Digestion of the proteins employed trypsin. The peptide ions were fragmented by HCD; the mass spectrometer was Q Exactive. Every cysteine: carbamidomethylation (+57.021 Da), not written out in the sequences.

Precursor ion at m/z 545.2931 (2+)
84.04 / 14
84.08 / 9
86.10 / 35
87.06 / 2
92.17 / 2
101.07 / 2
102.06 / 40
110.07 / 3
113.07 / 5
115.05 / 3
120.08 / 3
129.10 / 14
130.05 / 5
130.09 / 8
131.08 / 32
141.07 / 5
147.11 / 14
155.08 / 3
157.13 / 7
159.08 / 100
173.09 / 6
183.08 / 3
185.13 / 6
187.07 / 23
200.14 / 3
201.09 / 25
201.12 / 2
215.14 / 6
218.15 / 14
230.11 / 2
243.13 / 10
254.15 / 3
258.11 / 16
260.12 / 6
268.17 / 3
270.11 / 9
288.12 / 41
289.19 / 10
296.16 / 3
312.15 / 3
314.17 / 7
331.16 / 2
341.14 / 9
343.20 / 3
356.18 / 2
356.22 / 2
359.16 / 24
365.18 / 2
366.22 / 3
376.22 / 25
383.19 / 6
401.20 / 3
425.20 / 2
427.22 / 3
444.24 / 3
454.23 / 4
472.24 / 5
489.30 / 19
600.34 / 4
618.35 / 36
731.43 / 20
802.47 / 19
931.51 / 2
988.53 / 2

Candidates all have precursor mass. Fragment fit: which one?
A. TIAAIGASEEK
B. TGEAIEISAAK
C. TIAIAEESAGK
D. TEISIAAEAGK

Answer: B

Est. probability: 0.99
Identified fragments:
147.11  y1
218.15  y2
289.19  y3
376.22  y4
489.30  y5
618.35  y6
731.43  y7
366.22  y7 2+
802.47  y8
931.51  y9
988.53  y10
159.08  b2
288.12  b3
359.16  b4
472.24  b5
129.10  y1-H2O
130.09  y1-NH3
200.14  y2-H2O
201.12  y2-NH3
600.34  y6-H2O
141.07  b2-H2O
270.11  b3-H2O
341.14  b4-H2O
454.23  b5-H2O
131.08  a2
260.12  a3
331.16  a4
444.24  a5
157.13  internal AI-CO
173.09  internal EA-CO
183.08  internal EA-H2O
185.13  internal AI
187.07  internal GE
201.09  internal EA
215.14  internal IE-CO
230.11  internal SAA
243.13  internal IE
258.11  internal GEA
296.16  internal EAI-H2O
314.17  internal EAI
343.20  internal ISAA
356.22  internal IEI
401.20  internal EISA
84.04  Imm-E-H2O
84.08  Imm-K-NH3
86.10  Imm-L/I
102.06  Imm-E